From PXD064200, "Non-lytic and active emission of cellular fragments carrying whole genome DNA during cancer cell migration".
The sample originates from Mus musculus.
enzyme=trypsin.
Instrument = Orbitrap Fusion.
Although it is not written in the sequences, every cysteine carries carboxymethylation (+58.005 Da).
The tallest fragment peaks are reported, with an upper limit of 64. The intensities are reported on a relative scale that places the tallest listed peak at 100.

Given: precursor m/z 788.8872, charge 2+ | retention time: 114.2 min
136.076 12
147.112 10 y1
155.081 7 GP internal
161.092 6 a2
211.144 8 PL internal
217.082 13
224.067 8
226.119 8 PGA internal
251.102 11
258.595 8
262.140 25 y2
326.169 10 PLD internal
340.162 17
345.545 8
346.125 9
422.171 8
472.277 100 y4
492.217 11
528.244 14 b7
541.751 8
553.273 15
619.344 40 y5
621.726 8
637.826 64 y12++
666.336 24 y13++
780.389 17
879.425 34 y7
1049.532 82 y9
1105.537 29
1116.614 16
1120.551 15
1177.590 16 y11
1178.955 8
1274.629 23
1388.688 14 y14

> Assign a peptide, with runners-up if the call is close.
STGGPGAGLCVFPLDK 0.99

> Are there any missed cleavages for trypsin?
The peptide contains none.

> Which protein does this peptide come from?
Plexin-B2 (Plxnb2, B2RXS4), residues 304 to 319.

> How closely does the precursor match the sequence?
Calc. m/z 788.8874, error -0.3 ppm.